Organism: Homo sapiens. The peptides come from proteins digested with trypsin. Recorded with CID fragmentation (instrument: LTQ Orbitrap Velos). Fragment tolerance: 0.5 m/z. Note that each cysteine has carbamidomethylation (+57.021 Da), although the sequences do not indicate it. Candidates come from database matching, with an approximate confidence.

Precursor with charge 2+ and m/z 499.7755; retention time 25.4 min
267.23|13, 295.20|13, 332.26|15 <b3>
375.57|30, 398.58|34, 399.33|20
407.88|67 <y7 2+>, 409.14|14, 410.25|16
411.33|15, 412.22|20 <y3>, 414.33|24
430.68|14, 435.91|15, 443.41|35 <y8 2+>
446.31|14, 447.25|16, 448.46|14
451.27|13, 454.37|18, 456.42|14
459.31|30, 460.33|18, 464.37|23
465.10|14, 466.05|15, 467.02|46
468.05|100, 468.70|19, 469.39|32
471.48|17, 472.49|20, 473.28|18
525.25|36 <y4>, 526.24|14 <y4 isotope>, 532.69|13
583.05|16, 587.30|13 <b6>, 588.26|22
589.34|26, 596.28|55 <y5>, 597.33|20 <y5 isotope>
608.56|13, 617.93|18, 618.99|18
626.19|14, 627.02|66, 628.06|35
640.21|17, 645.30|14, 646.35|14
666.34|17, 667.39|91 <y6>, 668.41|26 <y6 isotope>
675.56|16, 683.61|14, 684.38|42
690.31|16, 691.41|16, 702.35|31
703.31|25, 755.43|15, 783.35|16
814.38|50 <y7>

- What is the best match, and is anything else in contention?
  LAM[+15.9949]AALQEK[+8.0142] (confidence 0.99)

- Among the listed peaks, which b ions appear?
  b3 and b6.

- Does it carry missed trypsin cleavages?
  There are none.

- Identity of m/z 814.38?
  The ion y7 accounts for m/z 814.38: the last 7 residues (MAALQEK), charge 1+.

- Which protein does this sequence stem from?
  TRIO and F-actin-binding protein (TRIOBP, Q9H2D6), residues 2348 to 2356.